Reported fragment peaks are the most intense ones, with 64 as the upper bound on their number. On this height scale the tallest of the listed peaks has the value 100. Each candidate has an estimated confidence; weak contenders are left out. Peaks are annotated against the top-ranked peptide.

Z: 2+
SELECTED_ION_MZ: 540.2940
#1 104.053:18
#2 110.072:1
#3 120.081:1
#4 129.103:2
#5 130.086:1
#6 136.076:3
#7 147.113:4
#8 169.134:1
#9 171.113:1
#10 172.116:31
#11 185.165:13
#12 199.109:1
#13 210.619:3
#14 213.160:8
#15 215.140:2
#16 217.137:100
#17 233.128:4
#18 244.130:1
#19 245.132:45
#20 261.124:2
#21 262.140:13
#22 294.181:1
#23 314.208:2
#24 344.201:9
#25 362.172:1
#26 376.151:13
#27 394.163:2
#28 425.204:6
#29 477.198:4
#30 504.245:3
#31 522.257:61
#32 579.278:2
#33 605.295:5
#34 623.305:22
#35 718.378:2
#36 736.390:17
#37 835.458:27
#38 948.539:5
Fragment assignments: 217.137 [a2], 522.257 [y4], 245.132 [b2], 835.458 [y7], 623.305 [y5], 104.053 [M immonium], 736.390 [y6], 185.165 [LV-CO internal], 376.151 [PYD internal], 262.140 [y2], 344.201 [b3], 213.160 [LV internal], 425.204 [y3], 948.539 [y8], 605.295 [y5-H2O], 147.113 [y1], 477.198 [TPYD internal], 233.128 [PY-CO internal], 504.245 [y4-H2O], 136.076 [Y immonium], 129.103 [y1-H2O], 261.124 [PY internal], 314.208 [VIT internal], 215.140 [IT internal], 718.378 [y6-H2O], 362.172 [TPY internal], 244.130 [y2-H2O], 130.086 [y1-NH3], 199.109 [TP internal], 171.113 [TP-CO internal]
ID: MLVITPYDK
Estimated confidence: near certain
Calculated mass: 1078.5733 Da

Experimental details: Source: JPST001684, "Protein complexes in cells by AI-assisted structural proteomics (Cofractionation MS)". The biological material was derived from Bacillus subtilis subsp. subtilis str. 168. Conditions of this sample: strain: 168. The proteins underwent trypsin digestion. The mass spectrometer used for acquisition was Q Exactive.